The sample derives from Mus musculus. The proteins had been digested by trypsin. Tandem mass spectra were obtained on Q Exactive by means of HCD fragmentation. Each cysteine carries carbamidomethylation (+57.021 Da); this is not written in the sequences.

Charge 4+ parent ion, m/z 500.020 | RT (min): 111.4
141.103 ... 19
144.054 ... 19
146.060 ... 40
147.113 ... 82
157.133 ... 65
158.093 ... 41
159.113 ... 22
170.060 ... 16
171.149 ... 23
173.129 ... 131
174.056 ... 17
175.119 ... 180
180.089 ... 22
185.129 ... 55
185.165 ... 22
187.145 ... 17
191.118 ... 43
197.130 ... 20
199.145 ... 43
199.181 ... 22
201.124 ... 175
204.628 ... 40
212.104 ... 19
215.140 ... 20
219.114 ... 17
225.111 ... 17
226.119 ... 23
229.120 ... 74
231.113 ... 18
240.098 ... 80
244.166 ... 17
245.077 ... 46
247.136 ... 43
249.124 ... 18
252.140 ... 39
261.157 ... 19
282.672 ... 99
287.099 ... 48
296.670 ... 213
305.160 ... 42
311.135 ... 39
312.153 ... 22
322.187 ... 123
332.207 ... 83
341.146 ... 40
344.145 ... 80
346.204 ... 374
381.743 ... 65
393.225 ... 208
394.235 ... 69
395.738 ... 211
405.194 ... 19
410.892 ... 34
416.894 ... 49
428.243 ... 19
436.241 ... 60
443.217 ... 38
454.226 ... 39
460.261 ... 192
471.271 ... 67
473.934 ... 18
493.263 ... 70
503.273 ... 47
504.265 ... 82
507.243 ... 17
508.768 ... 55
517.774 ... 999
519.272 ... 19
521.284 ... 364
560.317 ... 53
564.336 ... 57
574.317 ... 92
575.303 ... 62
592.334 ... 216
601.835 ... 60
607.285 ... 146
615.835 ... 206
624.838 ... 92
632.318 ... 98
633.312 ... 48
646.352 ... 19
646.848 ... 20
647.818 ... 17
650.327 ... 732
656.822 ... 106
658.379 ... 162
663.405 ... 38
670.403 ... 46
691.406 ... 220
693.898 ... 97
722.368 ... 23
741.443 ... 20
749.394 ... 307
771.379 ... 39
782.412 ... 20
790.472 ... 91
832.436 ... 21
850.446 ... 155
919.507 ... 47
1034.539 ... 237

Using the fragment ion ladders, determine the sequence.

The precursor at m/z 500.020 with charge 4+ has a neutral mass of 1996.051 Da.

The y series is read from the C-terminus and starts from water plus a proton (19.018):
y1 175.119: +156.101 = R
y2 322.187: +147.068 = F
y3 393.225: +71.038 = A
y4 521.284: +128.059 = Q
y5 650.327: +129.043 = E
y6 749.394: +99.067 = V
y7 850.446: +101.052 = T
Whole peptide (MH+) minus the last y ion: 1146.61 = a gap that this step does not resolve

b ions in order from the N-terminus, measured from a proton (1.007):
b(n) 436.241: +435.234 = a gap that this step does not resolve
b(n) 493.263: +57.022 = G
b(n) 592.334: +99.071 = V
b(n) 691.406: +99.072 = V
b(n) 790.472: +99.066 = V
b(n) 919.507: +129.035 = E
b(n) 1034.539: +115.032 = D

Across the two ladders, b 1034.539 to the complement of y 850.446: 113.08 = L/I

From these steps alone: {435.234}GVVVEDLTVEQAFR. Each L may be isoleucine.

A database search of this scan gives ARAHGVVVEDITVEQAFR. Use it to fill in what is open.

435.234: ARAH, 435.234 by calculation
Peptide mass: 1996.049 Da (calculated).

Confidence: 99%
Annotation:
175.119	y(1)
322.187	y(2)
393.225	y(3)
521.284	y(4)
650.327	y(5)
749.394	y(6)
850.446	y(7)
436.241	b(4)
493.263	b(5)
247.136	b(5)^2
592.334	b(6)
296.670	b(6)^2
691.406	b(7)
346.204	b(7)^2
790.472	b(8)
395.738	b(8)^2
919.507	b(9)
460.261	b(9)^2
1034.539	b(10)
517.774	b(10)^2
574.317	b(11)^2
624.838	b(12)^2
416.894	b(12)^3
158.093	y(1)-NH3
305.160	y(2)-NH3
503.273	y(4)-H2O
632.318	y(5)-H2O
832.436	y(7)-H2O
575.303	b(6)-NH3
508.768	b(10)-H2O^2
615.835	b(12)-H2O^2
564.336	a(6)
663.405	a(7)
171.149	internal VV-CO
173.129	internal TV-CO
187.145	internal IT-CO
191.118	internal AF-CO
197.130	internal IT-H2O
199.145	internal VV
201.124	internal TV
215.140	internal IT
219.114	internal AF
229.120	internal VE
245.077	internal ED
344.145	internal VED
443.217	internal VVED